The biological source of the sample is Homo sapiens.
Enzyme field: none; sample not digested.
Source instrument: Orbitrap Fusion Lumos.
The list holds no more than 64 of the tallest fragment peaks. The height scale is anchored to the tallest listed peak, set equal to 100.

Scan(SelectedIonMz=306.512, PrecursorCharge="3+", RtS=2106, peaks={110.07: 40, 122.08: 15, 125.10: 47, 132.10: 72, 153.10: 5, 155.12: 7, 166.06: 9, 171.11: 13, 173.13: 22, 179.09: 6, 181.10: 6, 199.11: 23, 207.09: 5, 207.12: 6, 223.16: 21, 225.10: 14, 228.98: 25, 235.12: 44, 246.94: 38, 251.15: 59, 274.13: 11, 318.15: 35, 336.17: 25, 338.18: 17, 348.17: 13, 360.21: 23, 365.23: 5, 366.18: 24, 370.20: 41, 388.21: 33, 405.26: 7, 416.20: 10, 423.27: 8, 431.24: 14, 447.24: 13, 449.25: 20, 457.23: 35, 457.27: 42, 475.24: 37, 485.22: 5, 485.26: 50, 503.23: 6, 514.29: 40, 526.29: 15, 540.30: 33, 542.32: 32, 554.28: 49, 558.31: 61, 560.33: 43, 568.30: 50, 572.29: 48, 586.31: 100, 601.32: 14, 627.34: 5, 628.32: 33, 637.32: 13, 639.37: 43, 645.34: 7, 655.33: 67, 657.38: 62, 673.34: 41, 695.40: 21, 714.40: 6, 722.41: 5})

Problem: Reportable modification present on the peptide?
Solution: No, none.

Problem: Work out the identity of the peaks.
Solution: 132.10 (y1 +L), 360.21 (y6(2+)), 199.11 (b2 +TP), 336.17 (b3 +H), 449.25 (b4 +L), 586.31 (b5 +H), 673.34 (b6 +S), 181.10 (b2-H2O), 318.15 (b3-H2O), 431.24 (b4-H2O), 568.30 (b5-H2O), 655.33 (b6-H2O), 171.11 (a2), 558.31 (a5), 645.34 (a6), 338.18 (int LHS), 388.21 (int HLH), 475.24 (int HLHS), 485.26 (int PHLH), 572.29 (int PHLHS), 110.07 (Imm-H)

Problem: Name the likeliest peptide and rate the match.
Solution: TPHLHSIL, very high

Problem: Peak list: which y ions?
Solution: y1 and y6.

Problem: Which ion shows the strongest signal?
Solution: What appears at m/z 586.31 is b5, namely the first 5 residues (TPHLH), charge 1+.